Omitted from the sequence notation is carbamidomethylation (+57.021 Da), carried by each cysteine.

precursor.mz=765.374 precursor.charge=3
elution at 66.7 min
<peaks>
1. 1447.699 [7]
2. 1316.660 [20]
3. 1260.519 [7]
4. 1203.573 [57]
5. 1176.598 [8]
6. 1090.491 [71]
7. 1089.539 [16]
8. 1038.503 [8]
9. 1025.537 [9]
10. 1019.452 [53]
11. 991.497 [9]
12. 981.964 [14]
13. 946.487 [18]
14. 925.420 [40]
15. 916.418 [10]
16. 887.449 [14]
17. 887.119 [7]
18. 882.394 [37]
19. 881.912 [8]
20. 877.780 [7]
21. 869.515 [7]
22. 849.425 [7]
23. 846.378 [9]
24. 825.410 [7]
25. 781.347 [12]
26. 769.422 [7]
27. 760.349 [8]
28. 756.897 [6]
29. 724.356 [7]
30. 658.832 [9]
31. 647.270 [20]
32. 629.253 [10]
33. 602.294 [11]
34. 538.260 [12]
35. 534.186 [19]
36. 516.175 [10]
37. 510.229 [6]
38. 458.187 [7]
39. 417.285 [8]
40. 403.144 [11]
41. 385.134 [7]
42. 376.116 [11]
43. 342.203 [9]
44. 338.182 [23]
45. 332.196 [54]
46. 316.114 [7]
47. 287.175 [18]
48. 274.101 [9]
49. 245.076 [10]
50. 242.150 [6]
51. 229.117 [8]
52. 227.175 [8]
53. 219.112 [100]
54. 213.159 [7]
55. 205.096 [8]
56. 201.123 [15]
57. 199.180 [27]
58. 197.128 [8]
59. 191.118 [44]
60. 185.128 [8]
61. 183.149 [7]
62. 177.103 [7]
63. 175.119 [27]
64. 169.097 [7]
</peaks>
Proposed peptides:
- FALISADEMIIAHTNEAEYR [99%]
PTMs: none | Chemical formula: C101H156N26O33S | Monoisotopic mass: 2293.1049 Da | Share of listed intensity explained: 70% | Measured neutral mass: 2293.100 Da | Order not fixed by the main ion series: F1-A2, A6-E8, N15-E16, A17-E18
Peak annotations:
mz,ion
219.112,b2
1090.491,y9
1203.573,y10
332.196,b3
1019.452,y8
191.118,a2
925.420,y16++
882.394,y7
199.180,internal-LI-CO
175.119,y1
338.182,y2
1316.660,y11
201.123,internal-IS
981.964,y17++
781.347,y6
538.260,y4
376.116,internal-DEM
403.144,internal-SADE
602.294,y10++
245.076,internal-DE
916.418,y16-H2O++
274.101,internal-SAD
658.832,y11++
227.175,internal-LI
185.128,internal-AL
881.912,y15++
1038.503,y18++
1447.699,y12
316.114,internal-ADE
724.356,y12++
510.229,y8++

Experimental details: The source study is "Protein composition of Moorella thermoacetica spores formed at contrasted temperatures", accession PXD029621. Taxon: Moorella thermoacetica ATCC 39073. Conditions of this sample: strain: ATCC 39073; material: spores; treatment: sporulation at 55 °C; medium: meat liver agar; extract: total spore protein extract. Enzyme: trypsin. Fragmentation: HCD; instrument: Exactive Plus.